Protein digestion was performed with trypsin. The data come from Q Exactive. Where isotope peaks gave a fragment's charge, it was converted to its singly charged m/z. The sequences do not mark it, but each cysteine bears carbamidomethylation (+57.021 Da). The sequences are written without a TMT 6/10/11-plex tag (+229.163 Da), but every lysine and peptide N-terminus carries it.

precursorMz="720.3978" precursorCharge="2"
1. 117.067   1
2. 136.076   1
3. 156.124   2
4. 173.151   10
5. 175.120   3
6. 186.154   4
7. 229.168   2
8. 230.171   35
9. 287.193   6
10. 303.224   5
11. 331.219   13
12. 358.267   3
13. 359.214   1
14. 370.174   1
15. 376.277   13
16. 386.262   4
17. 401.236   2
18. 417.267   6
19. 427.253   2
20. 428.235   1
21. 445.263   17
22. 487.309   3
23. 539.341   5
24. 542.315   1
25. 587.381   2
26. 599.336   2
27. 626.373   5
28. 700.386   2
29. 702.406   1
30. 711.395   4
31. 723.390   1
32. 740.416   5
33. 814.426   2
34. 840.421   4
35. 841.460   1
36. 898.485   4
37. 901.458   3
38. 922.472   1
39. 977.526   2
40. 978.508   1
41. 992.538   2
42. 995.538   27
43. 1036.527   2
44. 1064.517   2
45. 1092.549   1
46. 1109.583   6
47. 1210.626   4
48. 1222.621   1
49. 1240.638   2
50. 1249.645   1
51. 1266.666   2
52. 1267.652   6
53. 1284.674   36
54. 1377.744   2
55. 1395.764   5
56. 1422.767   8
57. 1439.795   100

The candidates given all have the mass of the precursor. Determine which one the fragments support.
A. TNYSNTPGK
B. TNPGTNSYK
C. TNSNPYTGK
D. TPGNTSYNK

Best fit: B

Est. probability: 99%
Ion assignments:
- 376.277: y1 +K
- 539.341: y2 +Y
- 626.373: y3 +S
- 740.416: y4 +N
- 841.460: y5 +T
- 898.485: y6 +G
- 995.538: y7 +P
- 1109.583: y8 +N
- 331.219: b1 +T
- 445.263: b2 +N
- 542.315: b3 +P
- 599.336: b4 +G
- 700.386: b5 +T
- 814.426: b6 +N
- 901.458: b7 +S
- 1064.517: b8 +Y
- 358.267: y1-H2O
- 723.390: y4-NH3
- 977.526: y7-H2O
- 978.508: y7-NH3
- 1092.549: y8-NH3
- 427.253: b2-H2O
- 428.235: b2-NH3
- 303.224: a1
- 417.267: a2
- 1036.527: a8
- 711.395: p-H2O++
- 1439.795: p
- 370.174: NPGT internal
- 136.076: imm(Y)
- 230.171: tag ion